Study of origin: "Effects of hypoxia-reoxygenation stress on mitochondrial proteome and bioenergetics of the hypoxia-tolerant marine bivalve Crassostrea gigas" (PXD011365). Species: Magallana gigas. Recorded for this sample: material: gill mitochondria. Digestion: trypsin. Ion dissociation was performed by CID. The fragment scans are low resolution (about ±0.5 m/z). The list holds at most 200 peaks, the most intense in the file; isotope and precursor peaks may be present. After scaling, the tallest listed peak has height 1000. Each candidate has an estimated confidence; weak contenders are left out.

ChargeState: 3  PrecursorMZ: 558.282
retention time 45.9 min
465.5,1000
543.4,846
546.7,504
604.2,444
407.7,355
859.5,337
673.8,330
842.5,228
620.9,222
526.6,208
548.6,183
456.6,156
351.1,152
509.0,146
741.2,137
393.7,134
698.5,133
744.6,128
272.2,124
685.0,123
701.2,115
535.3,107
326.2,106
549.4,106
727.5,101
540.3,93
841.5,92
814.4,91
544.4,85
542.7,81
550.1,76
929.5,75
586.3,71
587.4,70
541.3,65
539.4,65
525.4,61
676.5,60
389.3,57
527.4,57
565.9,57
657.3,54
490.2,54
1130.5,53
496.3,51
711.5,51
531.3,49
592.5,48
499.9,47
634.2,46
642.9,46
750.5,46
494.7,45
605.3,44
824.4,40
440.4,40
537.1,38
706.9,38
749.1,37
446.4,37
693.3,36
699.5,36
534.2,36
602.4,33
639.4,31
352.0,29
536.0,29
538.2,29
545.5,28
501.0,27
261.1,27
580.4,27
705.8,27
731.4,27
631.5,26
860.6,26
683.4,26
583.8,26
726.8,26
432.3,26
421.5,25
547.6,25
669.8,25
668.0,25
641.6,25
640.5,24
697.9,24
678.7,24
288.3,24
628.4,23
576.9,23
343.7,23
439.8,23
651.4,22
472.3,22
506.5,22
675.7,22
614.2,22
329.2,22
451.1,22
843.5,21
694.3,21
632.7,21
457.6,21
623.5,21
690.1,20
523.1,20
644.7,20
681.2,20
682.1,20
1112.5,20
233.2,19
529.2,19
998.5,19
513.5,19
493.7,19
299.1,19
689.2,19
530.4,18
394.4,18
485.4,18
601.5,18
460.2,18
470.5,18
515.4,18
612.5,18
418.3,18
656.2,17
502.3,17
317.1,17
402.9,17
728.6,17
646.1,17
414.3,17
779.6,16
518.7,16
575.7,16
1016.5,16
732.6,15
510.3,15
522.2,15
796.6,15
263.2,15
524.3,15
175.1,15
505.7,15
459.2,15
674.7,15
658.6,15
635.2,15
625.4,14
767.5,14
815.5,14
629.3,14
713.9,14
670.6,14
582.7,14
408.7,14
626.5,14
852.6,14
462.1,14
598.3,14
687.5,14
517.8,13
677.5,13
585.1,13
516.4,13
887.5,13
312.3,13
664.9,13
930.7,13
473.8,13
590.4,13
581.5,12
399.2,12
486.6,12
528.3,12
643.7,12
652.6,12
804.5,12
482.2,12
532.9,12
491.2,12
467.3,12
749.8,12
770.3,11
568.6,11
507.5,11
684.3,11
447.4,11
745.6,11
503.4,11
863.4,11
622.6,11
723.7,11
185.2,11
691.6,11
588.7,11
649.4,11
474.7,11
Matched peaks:
y2 +IR	288.3
y4 +GT	446.4
y5 +P	543.4
y5^2	272.2
y6 +N	657.3
y7 +S	744.6
y8 +D	859.5
y10^2 +PL	535.3
b2 +M[Oxidation]L	261.1
b6	604.2
b7 +P	701.2
b8 +L	814.4
b8^2	407.7
b9 +D	929.5
b9^2	465.5
b10^2 +S	509.0
b11 +N	1130.5
y7-NH3	727.5
y8-H2O	841.5
y8-NH3	842.5
b15-H2O^2	741.2
y4 isotope	447.4
y5 isotope	544.4
b6 isotope	605.3
y7-NH3 isotope	728.6
y7 isotope	745.6
b8 isotope	815.5
y8-NH3 isotope	843.5
y8 isotope	860.6
Peptide: M[Oxidation]LGATNPLDSNPGTIR (99%)
Modifications: oxidation on M1
Monoisotopic mass: 1671.8250 Da
Intensity explained: 43%
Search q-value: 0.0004
Neutral mass: 1671.824 Da
Residues whose order the peaks leave open: M1-L2, G3-N6, G13-T14, I15-R16